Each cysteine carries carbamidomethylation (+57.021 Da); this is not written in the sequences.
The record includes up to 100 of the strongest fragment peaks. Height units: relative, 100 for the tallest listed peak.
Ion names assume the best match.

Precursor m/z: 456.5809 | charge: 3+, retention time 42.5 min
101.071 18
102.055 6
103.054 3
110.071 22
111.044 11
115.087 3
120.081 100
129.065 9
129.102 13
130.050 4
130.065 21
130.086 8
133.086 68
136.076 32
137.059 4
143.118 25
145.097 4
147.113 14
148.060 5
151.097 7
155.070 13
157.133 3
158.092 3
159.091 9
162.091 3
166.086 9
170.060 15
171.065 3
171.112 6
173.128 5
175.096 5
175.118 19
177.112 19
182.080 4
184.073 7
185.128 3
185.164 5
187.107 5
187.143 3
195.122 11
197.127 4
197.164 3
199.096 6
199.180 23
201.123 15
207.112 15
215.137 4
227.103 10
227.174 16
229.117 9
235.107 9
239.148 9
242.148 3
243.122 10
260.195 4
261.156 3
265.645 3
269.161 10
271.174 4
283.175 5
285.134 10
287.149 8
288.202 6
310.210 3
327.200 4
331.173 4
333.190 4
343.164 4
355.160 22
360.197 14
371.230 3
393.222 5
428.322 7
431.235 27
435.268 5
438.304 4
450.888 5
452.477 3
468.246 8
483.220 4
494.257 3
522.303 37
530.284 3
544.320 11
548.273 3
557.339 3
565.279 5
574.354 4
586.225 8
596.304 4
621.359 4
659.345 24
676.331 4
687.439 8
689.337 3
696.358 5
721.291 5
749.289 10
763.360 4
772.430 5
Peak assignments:
175.118 → y1+
360.197 → y3+
431.235 → y4+
544.320 → y5+
659.345 → y6+
772.430 → y7+
129.065 → b2+
355.160 → b4+
483.220 → b5+
596.304 → b6+
158.092 → y1-NH3+
101.071 → a2+
102.055 → imm E
Proposed sequence: GAPEQILDLANAR [0.99]
Modified residues: none | Elemental formula: C58H98N18O20 | Error: +0.3 ppm | Explained intensity: 17% | Bonds covered: 9 of 12 | Observed mass: 1366.721 Da

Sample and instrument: The sample was sourced from Arabidopsis thaliana. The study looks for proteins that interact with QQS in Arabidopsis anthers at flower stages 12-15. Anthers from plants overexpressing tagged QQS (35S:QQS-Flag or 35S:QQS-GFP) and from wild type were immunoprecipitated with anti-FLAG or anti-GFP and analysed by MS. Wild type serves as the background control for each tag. Sample details: material: anthers; time: flower stage 12-15; genotype: QQS overexpression (35S:QQS-Flag); extract: anti-FLAG immunoprecipitation. Digestion: trypsin. Recorded with HCD fragmentation (instrument: LTQ).